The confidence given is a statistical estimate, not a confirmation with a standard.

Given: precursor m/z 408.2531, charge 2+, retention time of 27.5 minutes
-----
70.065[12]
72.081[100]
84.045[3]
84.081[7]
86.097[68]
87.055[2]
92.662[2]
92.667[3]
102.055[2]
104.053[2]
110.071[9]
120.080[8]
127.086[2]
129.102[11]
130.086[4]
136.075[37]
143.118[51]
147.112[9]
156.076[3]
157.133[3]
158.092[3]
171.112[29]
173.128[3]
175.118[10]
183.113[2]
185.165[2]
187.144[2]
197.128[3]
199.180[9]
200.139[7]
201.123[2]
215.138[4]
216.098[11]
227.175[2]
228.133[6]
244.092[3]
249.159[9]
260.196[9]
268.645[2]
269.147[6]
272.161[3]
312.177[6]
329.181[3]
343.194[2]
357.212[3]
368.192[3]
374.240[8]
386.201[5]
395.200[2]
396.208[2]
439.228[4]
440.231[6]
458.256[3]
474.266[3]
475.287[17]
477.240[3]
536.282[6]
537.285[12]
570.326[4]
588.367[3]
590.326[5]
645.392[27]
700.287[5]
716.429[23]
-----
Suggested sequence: VAGITNLK
Probability correct: 99%
Runners-up: none found
Calculated monoisotopic mass: 814.4913 Da
Error: +0.5 ppm
Share of listed intensity explained: 68%
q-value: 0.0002
Source protein: Lactotransferrin (LTF, P02788)
Residues: 687-694
Observed mass: 814.492 Da
Termini: one end was not made by the enzyme
Matched peaks: imm(V) (72.081) | imm(K-NH3) (84.081) | imm(L/I) (86.097) | imm(N) (87.055) | y1-H2O (129.102) | y1-NH3 (130.086) | a2 (143.118) | y1 (147.112) | b2 (171.112) | int. IT-CO (187.144) | int. IT-H2O (197.128) | a3 (200.139) | int. IT (215.138) | int. TN (216.098) | b3 (228.133) | y2 (260.196) | int. GIT (272.161) | int. ITN (329.181) | int. AGIT (343.194) | y3-NH3 (357.212) | y3 (374.240) | int. GITN (386.201) | y4-NH3 (458.256) | y4 (475.287) | y5 (588.367) | y6 (645.392) | y7 (716.429)

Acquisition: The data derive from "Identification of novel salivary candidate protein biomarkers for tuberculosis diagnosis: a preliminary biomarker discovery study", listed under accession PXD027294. The sample was sourced from Homo sapiens. Conditions of this sample: material: saliva. The peptides result from digestion with trypsin. Acquisition: HCD on Q Exactive.